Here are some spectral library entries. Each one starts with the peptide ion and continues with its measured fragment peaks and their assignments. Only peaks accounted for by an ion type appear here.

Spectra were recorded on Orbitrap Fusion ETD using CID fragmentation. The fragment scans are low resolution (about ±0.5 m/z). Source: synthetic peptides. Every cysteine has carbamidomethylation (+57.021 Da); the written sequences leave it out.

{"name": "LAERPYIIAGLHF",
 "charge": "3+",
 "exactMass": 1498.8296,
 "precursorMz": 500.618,
 "data": [[185.1, 9, "b2"], [329.4, 33, "y6++"], [416.3, 9, "y3"], [422.2, 46, "b7++"], [473.2, 100, "y4"], [474.3, 26, "y4 M+1"], [478.8, 81, "b8++"], [514.3, 40, "b9++"], [543.1, 10, "b10++"], [544.3, 92, "y5"], [545.3, 25, "y5 M+1"], [657.4, 38, "y6"], [658.3, 56, "y11++"], [668.0, 17, "b12++"], [694.0, 29, "y12++"], [730.4, 12, "b6"], [843.5, 47, "b7"], [844.4, 22, "b7 M+1"]]}
How sure: 99%

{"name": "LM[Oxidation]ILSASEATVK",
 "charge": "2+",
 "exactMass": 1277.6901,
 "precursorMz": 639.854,
 "data": [[261.1, 41, "b2"], [357.2, 17, "b3-NH3"], [374.2, 51, "b3"], [487.3, 33, "b4"], [574.4, 14, "b5"], [583.4, 22, "y11++"], [631.1, 97, "prec-H2O++"], [631.8, 32, "prec-NH3++"], [634.4, 26, "y6"], [705.4, 29, "y7"], [792.4, 88, "y8"], [793.4, 37, "y8 M+1"], [905.5, 67, "y9"], [906.5, 38, "y9 M+1"], [1018.5, 100, "y10"], [1019.5, 62, "y10 M+1"]]}
How sure: 99%

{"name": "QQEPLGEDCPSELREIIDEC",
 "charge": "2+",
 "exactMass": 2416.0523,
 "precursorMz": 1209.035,
 "data": [[879.5, 42, "b8-H2O"], [934.4, 29, "y7"], [1016.6, 94, "y17++"], [1047.5, 45, "y8"], [1055.6, 27, "b18++"], [1081.0, 23, "y18++"], [1176.7, 100, "y9"], [1177.8, 33, "y9 M+1"], [1199.9, 83, "prec-H2O++"], [1360.7, 77, "y11"], [1520.6, 74, "y12"], [1821.7, 36, "y15"], [1864.7, 39, "b16-NH3"]]}
How sure: 99%

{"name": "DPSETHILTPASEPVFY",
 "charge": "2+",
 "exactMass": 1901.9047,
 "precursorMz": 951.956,
 "data": [[329.2, 8, "y2"], [525.3, 36, "y4"], [526.3, 9, "y4 M+1"], [780.4, 12, "b7"], [788.1, 36, "b15++"], [861.6, 99, "b16++"], [893.4, 39, "b8"], [909.4, 100, "y8"], [910.5, 44, "y8 M+1"], [943.1, 31, "prec-H2O++"], [976.5, 17, "b9-H2O"], [977.4, 11, "b9-H2O M+1"], [994.4, 85, "b9"], [995.5, 46, "b9 M+1"], [1010.5, 28, "y9"], [1011.4, 15, "y9 M+1"], [1162.5, 13, "b11"], [1249.6, 11, "b12"], [1378.6, 60, "b13"], [1379.6, 36, "b13 M+1"], [1574.7, 11, "b15"]]}
How sure: 90%